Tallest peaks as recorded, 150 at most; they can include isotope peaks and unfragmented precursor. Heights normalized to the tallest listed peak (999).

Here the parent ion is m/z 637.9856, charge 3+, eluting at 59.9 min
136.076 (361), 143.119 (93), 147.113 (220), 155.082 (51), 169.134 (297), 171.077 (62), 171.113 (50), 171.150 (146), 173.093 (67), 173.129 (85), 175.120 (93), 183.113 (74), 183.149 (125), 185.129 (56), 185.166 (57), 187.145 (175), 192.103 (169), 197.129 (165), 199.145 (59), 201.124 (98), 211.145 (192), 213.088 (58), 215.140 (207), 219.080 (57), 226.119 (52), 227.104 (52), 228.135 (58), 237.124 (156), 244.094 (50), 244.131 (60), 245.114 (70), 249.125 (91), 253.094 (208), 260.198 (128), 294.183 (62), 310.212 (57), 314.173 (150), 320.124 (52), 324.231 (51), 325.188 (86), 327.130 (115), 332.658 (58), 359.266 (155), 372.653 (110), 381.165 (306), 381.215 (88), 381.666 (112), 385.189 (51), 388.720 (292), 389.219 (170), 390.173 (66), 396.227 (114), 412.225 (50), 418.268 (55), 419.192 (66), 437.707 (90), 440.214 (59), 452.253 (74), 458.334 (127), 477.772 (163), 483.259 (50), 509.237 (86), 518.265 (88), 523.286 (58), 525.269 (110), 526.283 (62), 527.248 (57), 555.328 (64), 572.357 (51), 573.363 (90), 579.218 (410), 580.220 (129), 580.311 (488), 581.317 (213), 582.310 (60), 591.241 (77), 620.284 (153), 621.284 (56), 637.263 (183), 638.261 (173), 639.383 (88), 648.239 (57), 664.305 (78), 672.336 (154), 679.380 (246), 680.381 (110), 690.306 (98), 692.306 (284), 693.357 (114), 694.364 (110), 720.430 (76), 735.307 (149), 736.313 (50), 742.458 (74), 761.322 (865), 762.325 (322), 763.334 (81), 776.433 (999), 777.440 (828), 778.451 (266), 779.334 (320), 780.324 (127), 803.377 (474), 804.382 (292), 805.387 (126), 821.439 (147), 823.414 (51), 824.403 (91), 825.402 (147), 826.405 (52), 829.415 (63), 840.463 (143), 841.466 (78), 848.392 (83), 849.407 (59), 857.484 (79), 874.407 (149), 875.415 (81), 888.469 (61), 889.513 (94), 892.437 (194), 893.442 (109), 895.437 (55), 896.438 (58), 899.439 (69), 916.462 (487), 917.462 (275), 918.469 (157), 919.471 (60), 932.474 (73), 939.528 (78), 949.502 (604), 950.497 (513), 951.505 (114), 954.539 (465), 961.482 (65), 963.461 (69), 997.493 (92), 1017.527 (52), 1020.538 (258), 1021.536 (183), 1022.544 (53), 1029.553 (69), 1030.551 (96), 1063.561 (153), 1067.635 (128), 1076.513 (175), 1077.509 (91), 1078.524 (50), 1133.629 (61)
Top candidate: DHPDNISLAGDGFDVVIK
Conf.: high, 99%
Molecular formula: C84H130N22O29
Calculated monoisotopic mass: 1910.9374 Da
Backbone bonds with an ion: 12 of 17
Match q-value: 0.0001
Measured neutral mass: 1910.935 Da
Identified fragments: 147.113 is y1, 244.094 is internal AGD, 253.094 is b2, 260.198 is y2, 314.173 is internal DVV, 320.124 is internal DGF, 327.130 is internal PDN, 359.266 is y3, 381.165 is b7-H2O++, 381.666 is b7-H2O++ isotope, 390.173 is b7++, 419.192 is internal GFDV, 437.707 is b8-H2O++, 440.214 is internal PDNI, 458.334 is y4, 527.248 is internal PDNIS, 573.363 is y5, 579.218 is b5, 580.220 is b5 isotope, 664.305 is a6, 692.306 is b6, 720.430 is y6, 761.322 is b7-H2O, 762.325 is b7-H2O isotope, 763.334 is b7-H2O 2nd isotope, 779.334 is b7, 821.439 is y16-H2O++, 874.407 is b8-H2O, 875.415 is b8-H2O isotope, 932.474 is y9-NH3, 949.502 is y9, 950.497 is y9 isotope, 951.505 is y9 2nd isotope, 963.461 is b9, 1020.538 is y10, 1021.536 is y10 isotope, 1022.544 is y10 2nd isotope, 1133.629 is y11

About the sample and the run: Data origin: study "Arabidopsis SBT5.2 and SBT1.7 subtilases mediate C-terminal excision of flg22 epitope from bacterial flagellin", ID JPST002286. Sample conditions: organism: Arabidopsis thaliana; strain: Columbia; material: submerged culture medium; genotype: wild type; medium: B5 liquid medium with 1% sucrose; extract: Lys-C/trypsin digest. Digestion of the proteins employed trypsin. Precursors were fragmented using HCD; instrument: Q Exactive.